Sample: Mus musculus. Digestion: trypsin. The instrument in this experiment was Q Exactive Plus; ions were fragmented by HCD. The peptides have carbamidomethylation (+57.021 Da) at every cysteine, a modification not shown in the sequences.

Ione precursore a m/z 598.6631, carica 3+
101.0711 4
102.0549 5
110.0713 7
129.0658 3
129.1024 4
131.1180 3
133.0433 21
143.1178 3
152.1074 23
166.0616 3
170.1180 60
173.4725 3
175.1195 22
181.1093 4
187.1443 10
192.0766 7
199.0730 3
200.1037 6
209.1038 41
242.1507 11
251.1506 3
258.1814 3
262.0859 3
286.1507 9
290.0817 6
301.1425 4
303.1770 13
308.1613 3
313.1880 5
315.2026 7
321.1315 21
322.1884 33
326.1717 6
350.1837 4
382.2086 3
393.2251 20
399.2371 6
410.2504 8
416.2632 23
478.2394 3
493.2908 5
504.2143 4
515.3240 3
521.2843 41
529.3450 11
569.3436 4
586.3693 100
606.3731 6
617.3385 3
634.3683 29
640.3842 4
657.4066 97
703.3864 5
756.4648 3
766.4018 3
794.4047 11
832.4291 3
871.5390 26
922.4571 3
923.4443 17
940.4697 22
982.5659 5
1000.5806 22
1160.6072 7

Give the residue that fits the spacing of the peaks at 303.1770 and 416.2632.
For a gap of 113.0862, the match is leucine or isoleucine (L/I), with residue mass 113.0841.

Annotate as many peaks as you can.
586.3693: y5
657.4066: y6
209.1038: b2
521.2843: b5
322.1884: b3
634.3683: b6
871.5390: y7
416.2632: y3
1000.5806: y8
175.1195: y1
133.0433: imm(C(cam))
393.2251: b4
923.4443: b8
303.1770: y2
529.3450: y4
794.4047: b7
242.1507: int(QL)
286.1507: y2-NH3
110.0713: imm(H)
1160.6072: y9
399.2371: y3-NH3
200.1037: int(AQ)
290.0817: int(CE)
606.3731: a6
313.1880: int(IAQ)
102.0549: imm(E)
493.2908: a5
982.5659: y8-H2O
569.3436: y5-NH3
504.2143: int(CEK[hydroxyisobutyryl])
181.1093: a2
101.0711: imm(Q)
640.3842: y6-NH3
251.1506: int(HI)
617.3385: b6-NH3
766.4018: a7
262.0859: int(CE-CO)
129.0658: int(AG)

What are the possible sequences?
{"AHIAQLCEK[hydroxyisobutyryl]AGLLQR": "90%"}

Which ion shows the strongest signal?
mz=586.3693; ion=y5; description=the last 5 residues (GLLQR), charge 1+

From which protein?
Clathrin heavy chain 1 (Cltc, Q68FD5), residues 611 to 625; the same sequence is also encoded elsewhere (other genes: 1).

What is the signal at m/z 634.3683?
The ion at m/z 634.3683 is b6, corresponding to the first 6 residues (AHIAQL), charge 1+.